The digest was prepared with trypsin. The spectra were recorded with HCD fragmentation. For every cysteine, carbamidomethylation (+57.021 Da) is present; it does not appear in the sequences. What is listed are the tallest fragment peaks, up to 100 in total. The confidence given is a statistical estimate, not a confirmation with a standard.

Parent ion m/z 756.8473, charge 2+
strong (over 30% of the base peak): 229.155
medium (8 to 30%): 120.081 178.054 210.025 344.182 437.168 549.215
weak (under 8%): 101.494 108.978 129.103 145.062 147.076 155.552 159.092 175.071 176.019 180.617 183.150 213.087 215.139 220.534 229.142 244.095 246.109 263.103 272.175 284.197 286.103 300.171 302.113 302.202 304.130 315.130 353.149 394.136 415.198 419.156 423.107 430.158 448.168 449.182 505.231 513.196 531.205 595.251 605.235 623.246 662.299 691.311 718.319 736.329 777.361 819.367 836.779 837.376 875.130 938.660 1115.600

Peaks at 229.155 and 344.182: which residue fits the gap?
The peaks are 115.027 apart, matching aspartate (D) with residue mass 115.027.

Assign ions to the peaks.
229.155 -> y2, 344.182 -> y3, 777.361 -> y8, 175.071 -> b2, 437.168 -> b4, 623.246 -> b5, 736.329 -> b6, 837.376 -> b7, 304.130 -> b3-H2O, 419.156 -> b4-H2O, 605.235 -> b5-H2O, 718.319 -> b6-H2O, 819.367 -> b7-H2O, 147.076 -> a2, 595.251 -> a5, 145.062 -> int(GS), 213.087 -> int(DP), 215.139 -> int(LT), 246.109 -> int(TGS), 263.103 -> int(FD), 272.175 -> int(WL-CO), 300.171 -> int(WL), 302.113 -> int(DW), 415.198 -> int(DWL), 449.182 -> int(FDW), 120.081 -> F immonium, 159.092 -> W immonium

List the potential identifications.
SSFDWLTGSSTDPL, 99%